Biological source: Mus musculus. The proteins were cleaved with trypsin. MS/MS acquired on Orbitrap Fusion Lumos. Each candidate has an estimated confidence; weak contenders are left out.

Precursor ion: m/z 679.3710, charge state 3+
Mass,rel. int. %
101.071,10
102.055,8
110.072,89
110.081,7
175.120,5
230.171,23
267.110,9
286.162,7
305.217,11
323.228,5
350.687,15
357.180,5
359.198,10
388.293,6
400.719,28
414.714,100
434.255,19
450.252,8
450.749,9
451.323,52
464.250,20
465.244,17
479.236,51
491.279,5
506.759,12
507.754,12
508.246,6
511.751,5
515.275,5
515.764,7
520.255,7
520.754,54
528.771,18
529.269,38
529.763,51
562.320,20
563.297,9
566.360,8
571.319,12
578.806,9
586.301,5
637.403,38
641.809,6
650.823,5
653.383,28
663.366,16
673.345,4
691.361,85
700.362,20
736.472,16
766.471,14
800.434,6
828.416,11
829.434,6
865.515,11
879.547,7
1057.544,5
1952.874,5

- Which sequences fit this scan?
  {"[+304.2071]-EGAEHETLEVWK[+304.2071]": "very strong"}

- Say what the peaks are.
  m/z 102.055: imm. E
m/z 110.072: imm. H
m/z 267.110: internal EH
m/z 305.217: tag ion
m/z 414.714: b5^2+
m/z 434.255: b1
m/z 451.323: y1
m/z 479.236: b6^2+
m/z 491.279: b2
m/z 520.754: b7-18^2+
m/z 529.763: b7^2+
m/z 562.320: b3
m/z 586.301: b8^2+
m/z 637.403: y2
m/z 641.809: b9-18^2+
m/z 650.823: b9^2+
m/z 663.366: a4
m/z 673.345: b4-18
m/z 691.361: b4
m/z 700.362: b10^2+
m/z 736.472: y3
m/z 828.416: b5
m/z 865.515: y4

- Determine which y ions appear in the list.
  y1, y2, y3 and y4.

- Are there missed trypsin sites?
  Zero.

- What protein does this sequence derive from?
  Dendrin (Ddn, Q80TS7), residues 419 to 430.